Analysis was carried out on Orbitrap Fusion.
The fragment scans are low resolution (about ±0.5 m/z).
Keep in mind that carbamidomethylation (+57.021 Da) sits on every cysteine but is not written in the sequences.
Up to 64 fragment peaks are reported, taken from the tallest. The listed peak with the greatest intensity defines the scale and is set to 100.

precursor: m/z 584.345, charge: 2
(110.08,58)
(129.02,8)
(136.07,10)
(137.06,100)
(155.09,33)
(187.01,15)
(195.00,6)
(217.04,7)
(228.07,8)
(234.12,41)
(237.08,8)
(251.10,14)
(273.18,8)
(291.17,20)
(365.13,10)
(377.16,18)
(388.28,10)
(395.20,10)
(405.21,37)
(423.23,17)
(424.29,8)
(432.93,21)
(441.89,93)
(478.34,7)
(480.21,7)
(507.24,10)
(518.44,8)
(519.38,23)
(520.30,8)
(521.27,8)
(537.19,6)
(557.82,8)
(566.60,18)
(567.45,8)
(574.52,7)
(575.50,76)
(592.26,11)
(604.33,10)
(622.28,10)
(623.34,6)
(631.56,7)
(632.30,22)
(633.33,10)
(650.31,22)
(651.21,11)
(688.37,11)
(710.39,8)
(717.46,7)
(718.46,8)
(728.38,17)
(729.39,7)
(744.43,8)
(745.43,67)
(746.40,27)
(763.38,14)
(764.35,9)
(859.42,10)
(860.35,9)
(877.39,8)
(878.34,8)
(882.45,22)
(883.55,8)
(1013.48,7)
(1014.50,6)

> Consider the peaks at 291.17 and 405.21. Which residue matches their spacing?
The peaks are 114.04 apart, matching asparagine (N) with residue mass 114.04.

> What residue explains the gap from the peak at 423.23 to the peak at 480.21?
The observed gap, 56.98, agrees with the residue mass of glycine (G), 57.02.

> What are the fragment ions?
155.09 y1
291.17 y2
405.21 y3
518.44 y4
688.37 y6
745.43 y7
882.45 y8
441.89 y8 2+
187.01 b2
423.23 b4
480.21 b5
537.19 b6
650.31 b7
763.38 b8
877.39 b9
1013.48 b10
507.24 b10 2+
137.06 y1-H2O
273.18 y2-H2O
388.28 y3-NH3
728.38 y7-NH3
632.30 b7-H2O
859.42 b9-H2O
395.20 a4
622.28 a7
575.50 precursor-H2O 2+
110.08 imm. H
633.33 b7-H2O 13C
651.21 b7 13C
729.39 y7-NH3 13C
746.40 y7 13C
883.55 y8 13C

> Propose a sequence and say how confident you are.
EGVHGGLINK[Label:13C(6)15N(2)]K[Label:13C(6)15N(2)] (confidence 99%)

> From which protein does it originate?
Profilin-1 (PFN1, P07737), residues 117 to 127.